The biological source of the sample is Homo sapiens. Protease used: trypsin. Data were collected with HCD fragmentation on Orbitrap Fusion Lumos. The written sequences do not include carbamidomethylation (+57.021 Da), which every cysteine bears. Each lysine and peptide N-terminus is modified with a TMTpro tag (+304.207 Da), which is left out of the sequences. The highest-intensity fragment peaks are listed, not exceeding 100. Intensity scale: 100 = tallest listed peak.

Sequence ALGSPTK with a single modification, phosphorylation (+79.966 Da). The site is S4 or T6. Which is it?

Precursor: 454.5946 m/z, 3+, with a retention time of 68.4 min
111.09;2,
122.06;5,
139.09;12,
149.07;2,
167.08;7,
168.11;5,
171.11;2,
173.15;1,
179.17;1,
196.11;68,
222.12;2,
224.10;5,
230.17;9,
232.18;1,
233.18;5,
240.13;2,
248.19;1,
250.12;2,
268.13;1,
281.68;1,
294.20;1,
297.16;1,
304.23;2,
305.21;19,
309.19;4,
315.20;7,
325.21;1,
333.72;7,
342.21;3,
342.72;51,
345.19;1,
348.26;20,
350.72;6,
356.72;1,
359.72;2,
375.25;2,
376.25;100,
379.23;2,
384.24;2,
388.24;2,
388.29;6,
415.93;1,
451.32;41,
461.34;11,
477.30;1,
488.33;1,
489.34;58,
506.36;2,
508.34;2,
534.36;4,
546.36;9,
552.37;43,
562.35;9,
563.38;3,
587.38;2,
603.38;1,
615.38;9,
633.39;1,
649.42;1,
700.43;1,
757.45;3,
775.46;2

ion(s): y3²⁺ at 325.21, y2 at 552.37 and y3 at 649.42 | fits: S4 | does not fit: T6. The site is S4, that is, ALGS(+79.97)PTK.

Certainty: 0.99
Peak annotations:
ion	m/z
internal LG	171.11
intact tag	305.21
y3²⁺	325.21
a1	348.26
y4-H3PO4²⁺	359.72
b1	376.25
y5-H3PO4²⁺	388.24
y1	451.32
a2	461.34
b2	489.34
y2-H2O	534.36
b3	546.36
y2	552.37
b4-H3PO4	615.38
y3	649.42
y5-H3PO4	775.46